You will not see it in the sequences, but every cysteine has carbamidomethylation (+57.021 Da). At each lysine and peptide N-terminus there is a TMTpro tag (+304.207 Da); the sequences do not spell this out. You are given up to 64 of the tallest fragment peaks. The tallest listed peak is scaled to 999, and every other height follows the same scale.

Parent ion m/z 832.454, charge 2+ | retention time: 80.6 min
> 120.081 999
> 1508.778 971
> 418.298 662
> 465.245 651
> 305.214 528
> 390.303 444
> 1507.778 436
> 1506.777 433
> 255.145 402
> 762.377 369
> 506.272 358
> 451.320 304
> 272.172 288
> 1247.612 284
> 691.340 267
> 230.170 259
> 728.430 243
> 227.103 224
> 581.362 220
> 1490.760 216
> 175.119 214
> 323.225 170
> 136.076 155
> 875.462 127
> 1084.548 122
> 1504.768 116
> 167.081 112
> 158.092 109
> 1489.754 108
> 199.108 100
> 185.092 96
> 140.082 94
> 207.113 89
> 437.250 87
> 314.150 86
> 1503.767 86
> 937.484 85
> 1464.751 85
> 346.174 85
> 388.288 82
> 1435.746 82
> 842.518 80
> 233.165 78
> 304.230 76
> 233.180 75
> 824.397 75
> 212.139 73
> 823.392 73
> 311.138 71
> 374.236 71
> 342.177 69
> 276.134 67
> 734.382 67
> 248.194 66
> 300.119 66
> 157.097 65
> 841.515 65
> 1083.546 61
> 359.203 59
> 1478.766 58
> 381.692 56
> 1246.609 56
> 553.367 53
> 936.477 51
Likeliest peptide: IYFLSTEFSPR
Estimated confidence: firm
Also possible: none found
Modified residues: only the fixed ones
Theoretical neutral mass: 1662.8942 Da
Explained intensity: 42%
Bond coverage: 8 of 10
Precursor neutral mass: 1662.893 Da
Order not fixed by the main ion series: S5-E7
Explained peaks: imm(F) (120.081) | b1 (418.298) | cleaved tag (305.214) | a1 (390.303) | y2-NH3 (255.145) | y4 (506.272) | y2 (272.172) | b3 (728.430) | b2 (581.362) | y1 (175.119) | imm(Y) (136.076) | y1-NH3 (158.092) | y7 13C (824.397) | y7 (823.392) | y3-NH3 (342.177) | b4 (841.515) | y9 (1083.546) | y3 (359.203) | y10 (1246.609) | a2 (553.367) | y8 (936.477)

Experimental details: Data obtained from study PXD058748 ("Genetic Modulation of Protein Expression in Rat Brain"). Material from Rattus norvegicus was analysed. Sample conditions: material: whole brain. The digest was prepared with trypsin. Peptides were fragmented with HCD and the spectra were recorded on Orbitrap Fusion.